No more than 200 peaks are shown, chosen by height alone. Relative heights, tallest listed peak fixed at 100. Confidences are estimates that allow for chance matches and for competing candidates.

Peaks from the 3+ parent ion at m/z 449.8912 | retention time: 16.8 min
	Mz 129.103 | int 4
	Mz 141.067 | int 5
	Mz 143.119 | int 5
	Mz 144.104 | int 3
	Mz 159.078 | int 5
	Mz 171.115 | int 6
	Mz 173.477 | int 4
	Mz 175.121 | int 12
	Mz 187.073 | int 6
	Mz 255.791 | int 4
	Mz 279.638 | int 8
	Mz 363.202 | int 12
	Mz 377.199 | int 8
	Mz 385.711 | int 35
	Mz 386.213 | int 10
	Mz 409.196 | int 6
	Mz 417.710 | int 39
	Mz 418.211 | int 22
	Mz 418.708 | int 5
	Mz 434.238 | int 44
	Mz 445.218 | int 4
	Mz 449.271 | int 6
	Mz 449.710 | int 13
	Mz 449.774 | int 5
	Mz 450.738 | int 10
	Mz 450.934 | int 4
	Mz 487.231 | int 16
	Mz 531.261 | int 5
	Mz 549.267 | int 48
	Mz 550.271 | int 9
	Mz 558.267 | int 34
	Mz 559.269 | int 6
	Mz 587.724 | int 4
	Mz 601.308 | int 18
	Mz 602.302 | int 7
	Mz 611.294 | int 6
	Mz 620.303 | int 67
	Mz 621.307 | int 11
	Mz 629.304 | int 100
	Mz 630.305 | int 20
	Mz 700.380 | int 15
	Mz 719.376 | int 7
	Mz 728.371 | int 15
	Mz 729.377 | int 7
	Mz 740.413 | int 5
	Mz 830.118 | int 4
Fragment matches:
- 143.119: AV-28 internal
- 159.078: DA-28 internal
- 171.115: AV internal
- 175.121: y_1
- 187.073: DA internal
- 279.638: b_5^2
- 363.202: y_3
- 434.238: y_4
- 487.231: b_4
- 531.261: y_5-18
- 549.267: y_5
- 550.271: y_5 13C
- 558.267: b_5
- 559.269: b_5 13C
- 601.308: y_12-18^2
- 611.294: b_6-18
- 620.303: y_6
- 621.307: y_6 13C
- 629.304: b_6
- 630.305: b_6 13C
- 700.380: a_7
- 719.376: y_7
- 728.371: b_7
- 729.377: b_7 13C
Best candidate: QRSDAAVADATSR (high)
Molecular formula: C52H90N20O22; Calculated monoisotopic mass: 1346.6539 Da; Precursor mass error: -1.5 ppm; Matched intensity: 70%; Bonds covered: 8 of 12; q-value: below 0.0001; Protein: Rho-associated protein kinase let-502 (LOC113493196, A0A7E5VF05); Position in protein: 614-626; Organism: Trichoplusia ni; Observed mass: 1346.652 Da; Order not fixed by the main ion series: Q1-D4, T11-S12

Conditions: Organism of origin: Trichoplusia ni. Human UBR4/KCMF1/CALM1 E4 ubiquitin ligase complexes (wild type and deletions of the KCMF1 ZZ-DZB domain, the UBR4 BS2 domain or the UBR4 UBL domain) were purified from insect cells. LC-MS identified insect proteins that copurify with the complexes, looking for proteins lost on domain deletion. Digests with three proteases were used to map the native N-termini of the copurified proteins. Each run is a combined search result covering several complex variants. The sample: strain: High Five cells; material: purified recombinant human UBR4/KCMF1/CALM1 complex with copurified insect proteins; extract: HisTrap affinity and size-exclusion purification. Digestion protease: trypsin. Measured on Orbitrap Exploris 480 (HCD).